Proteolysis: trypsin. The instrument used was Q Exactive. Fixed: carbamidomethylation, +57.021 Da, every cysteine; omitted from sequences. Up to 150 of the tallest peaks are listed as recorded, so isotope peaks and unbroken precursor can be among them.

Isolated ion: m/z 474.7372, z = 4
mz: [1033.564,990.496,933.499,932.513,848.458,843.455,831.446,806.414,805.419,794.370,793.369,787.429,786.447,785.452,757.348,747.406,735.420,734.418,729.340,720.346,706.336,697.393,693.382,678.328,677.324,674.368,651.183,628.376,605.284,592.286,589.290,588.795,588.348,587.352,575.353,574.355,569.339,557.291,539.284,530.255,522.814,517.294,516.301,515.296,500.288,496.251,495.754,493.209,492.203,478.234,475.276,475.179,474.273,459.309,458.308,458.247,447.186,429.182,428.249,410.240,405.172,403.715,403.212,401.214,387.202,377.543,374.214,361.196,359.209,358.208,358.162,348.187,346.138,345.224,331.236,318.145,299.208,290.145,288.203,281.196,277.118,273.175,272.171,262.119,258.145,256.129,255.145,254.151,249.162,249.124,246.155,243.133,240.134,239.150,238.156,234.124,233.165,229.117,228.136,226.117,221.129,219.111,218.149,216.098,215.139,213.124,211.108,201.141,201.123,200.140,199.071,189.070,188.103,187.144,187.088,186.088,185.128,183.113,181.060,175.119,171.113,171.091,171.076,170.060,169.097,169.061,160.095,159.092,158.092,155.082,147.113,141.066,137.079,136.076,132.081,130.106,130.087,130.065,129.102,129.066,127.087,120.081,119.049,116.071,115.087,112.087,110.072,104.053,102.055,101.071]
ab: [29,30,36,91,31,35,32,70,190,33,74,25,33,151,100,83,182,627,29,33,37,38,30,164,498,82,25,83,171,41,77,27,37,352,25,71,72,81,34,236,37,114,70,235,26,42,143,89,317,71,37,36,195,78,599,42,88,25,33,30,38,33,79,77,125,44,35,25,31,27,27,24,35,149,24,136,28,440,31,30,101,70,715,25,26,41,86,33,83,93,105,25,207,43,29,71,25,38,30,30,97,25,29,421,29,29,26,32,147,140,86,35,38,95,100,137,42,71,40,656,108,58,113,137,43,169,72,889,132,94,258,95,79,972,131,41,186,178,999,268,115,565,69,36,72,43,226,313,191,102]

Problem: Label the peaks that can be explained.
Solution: imm(Q) at 101.071, imm(E) at 102.055, imm(R-NH3) at 112.087, imm(F) at 120.081, imm(Y) at 136.076, imm(Y) M+1 at 137.079, y1-NH3 at 158.092, imm(W) at 159.092, imm(W) M+1 at 160.095, y1 at 175.119, b2-NH3 at 183.113, b2 at 200.140, b2 M+1 at 201.141, y2-NH3 at 255.145, y2 at 272.171, y2 M+1 at 273.175, b3-H2O at 281.196, b3 at 299.208, internal VEE at 358.162, y3 at 401.214, y6++ at 403.212, y6++ M+1 at 403.715, b4-H2O at 410.240, b4 at 428.249, y8++ at 495.754, y8++ M+1 at 496.251, y4 at 530.255, b5-H2O at 539.284, b5 at 557.291, y9++ at 588.795, y5 at 677.324, y5 M+1 at 678.328, y6 at 805.419, y8 at 990.496

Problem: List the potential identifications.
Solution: AKVEEYWGQKFEEPR [99%]

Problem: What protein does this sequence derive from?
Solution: Sulfite reductase [NADPH] subunit beta (cys-4, Q7S8U6), residues 1279 to 1293.

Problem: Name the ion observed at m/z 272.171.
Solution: m/z: 272.171 | Ion: y2 | Description: the last 2 residues (PR), charge 1+

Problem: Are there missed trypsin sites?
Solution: Yes, 2: after K2 and K10.